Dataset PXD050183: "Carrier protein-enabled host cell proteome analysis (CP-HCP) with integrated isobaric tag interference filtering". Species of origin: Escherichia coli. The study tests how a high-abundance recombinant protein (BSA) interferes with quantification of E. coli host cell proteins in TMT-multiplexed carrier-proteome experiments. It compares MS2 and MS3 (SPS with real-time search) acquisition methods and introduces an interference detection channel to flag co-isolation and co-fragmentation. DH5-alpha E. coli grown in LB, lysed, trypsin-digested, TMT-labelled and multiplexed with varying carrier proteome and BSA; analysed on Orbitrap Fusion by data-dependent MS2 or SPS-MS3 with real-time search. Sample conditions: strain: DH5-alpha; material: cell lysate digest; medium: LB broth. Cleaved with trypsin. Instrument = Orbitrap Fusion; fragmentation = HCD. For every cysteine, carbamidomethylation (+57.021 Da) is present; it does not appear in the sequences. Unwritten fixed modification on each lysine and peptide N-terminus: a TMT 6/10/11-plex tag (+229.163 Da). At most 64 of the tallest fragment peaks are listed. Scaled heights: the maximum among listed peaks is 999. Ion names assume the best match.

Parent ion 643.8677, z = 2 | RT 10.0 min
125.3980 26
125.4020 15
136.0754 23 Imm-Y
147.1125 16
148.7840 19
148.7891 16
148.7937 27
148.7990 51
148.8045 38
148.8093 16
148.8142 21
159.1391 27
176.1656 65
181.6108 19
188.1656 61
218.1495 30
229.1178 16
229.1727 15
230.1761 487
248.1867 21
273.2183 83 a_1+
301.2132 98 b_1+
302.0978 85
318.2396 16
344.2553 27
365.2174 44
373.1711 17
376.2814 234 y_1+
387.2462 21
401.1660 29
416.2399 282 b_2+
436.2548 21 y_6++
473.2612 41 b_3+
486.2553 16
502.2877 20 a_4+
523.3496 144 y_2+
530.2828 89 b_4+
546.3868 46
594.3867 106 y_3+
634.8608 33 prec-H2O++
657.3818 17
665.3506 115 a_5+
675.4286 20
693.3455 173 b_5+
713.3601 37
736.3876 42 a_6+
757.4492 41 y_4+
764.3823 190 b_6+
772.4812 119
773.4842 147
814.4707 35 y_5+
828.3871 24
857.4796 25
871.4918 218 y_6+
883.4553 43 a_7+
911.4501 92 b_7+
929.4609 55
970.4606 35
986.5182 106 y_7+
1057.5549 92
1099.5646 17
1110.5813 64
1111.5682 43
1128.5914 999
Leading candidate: ADGGYAFK
Confidence: 99%
Next best: n/a
Modified residues: only the fixed ones
Chemical formula: C54[13C]8H93N11[15N]2O16
Backbone bonds with an ion: 7 of 7
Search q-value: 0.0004
Protein match: Maltose/maltodextrin-binding periplasmic protein (malE, P0AEY0)
Residues: 189-196
Stretches of unproven order: none